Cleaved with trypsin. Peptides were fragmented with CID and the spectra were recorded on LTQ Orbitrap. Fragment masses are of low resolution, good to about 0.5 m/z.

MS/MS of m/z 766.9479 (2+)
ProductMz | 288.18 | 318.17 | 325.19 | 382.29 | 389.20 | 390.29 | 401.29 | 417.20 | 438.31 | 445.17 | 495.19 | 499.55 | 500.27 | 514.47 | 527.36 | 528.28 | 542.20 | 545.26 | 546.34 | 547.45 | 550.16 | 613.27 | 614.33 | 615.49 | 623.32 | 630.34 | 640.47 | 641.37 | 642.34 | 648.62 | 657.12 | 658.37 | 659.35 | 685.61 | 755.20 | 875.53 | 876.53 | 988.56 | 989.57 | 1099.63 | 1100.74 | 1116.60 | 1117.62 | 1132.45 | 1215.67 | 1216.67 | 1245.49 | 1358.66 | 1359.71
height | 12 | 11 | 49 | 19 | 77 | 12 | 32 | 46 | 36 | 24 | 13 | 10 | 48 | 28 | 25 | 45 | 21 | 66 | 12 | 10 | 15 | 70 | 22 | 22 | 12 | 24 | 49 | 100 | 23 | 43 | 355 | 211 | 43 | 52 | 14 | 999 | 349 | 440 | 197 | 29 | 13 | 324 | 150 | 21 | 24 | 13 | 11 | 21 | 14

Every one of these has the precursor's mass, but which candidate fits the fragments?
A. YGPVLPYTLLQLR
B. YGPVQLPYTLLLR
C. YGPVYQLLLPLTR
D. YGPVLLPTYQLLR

B, namely YGPVQLPYTLLLR. Totals of matched b and y ions: 11 for A, 20 for B, 8 for C and 11 for D.

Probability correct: 99%
Fragment ions: 288.18: y2 | 401.29: y3 | 514.47: y4 | 875.53: y7 | 438.31: y7^2+ | 988.56: y8 | 1116.60: y9 | 1215.67: y10 | 657.12: y11^2+ | 685.61: y12^2+ | 318.17: b3 | 417.20: b4 | 545.26: b5 | 658.37: b6 | 1132.45: b10 | 1358.66: b12 | 1099.63: y9-NH3 | 527.36: b5-H2O | 528.28: b5-NH3 | 640.47: b6-H2O | 641.37: b6-NH3 | 389.20: a4 | 630.34: a6 | 546.34: b5 iso1 | 642.34: b6-NH3 iso1 | 659.35: b6 iso1 | 876.53: y7 iso1 | 989.57: y8 iso1 | 1100.74: y9-NH3 iso1 | 1117.62: y9 iso1 | 1216.67: y10 iso1 | 1359.71: b12 iso1